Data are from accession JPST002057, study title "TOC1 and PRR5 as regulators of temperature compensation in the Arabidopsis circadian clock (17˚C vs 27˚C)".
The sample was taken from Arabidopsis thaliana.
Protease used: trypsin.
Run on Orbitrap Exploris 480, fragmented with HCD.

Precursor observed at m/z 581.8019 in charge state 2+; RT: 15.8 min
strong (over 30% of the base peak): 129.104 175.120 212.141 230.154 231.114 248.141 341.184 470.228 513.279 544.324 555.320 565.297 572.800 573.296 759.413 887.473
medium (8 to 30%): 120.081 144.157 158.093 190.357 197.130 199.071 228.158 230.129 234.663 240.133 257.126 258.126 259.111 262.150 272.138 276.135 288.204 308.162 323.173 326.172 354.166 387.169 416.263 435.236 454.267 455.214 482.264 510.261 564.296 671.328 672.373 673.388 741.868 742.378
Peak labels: y1 175.120, y2 288.204, y3 416.263, y4 544.324, y6 759.413, y7 887.473, b2 276.135, y1-NH3 158.093, y7-H2O++ 435.236, b2-H2O 258.126, b2-NH3 259.111, b3-NH3 387.169, a2 248.141, precursor-H2O++ 572.800, precursor-NH3++ 573.296, int(QQ) 257.126, imm F 120.081
Proposed sequence: QFQSQQQIR - confident, 99%
PTMs: none
Monoisotopic mass: 1161.5891 Da
Bonds covered: 6 of 8